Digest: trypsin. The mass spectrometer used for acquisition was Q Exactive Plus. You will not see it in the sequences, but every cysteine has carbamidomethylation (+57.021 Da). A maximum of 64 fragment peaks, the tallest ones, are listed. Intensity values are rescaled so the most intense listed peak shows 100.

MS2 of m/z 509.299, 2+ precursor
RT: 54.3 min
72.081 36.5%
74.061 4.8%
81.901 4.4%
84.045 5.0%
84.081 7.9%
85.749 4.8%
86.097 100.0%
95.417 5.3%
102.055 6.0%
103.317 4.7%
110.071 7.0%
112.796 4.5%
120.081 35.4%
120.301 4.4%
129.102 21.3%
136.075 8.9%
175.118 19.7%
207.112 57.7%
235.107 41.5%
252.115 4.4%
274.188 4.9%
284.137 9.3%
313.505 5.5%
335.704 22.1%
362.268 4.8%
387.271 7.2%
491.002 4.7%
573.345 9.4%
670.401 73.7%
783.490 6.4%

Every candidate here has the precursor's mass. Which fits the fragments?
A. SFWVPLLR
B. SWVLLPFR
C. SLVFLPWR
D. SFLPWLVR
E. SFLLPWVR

(D)
How many b and y ions match? 3 for A, 1 for B, 1 for C, 8 for D and 6 for E.

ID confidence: 99%
Explained peaks: 86.097 L/I immonium, 670.401 y5, 207.112 a2, 235.107 b2, 72.081 V immonium, 120.081 F immonium, 335.704 y5 2+, 175.118 y1, 573.345 y4, 284.137 internal PW, 387.271 y3, 783.490 y6, 274.188 y2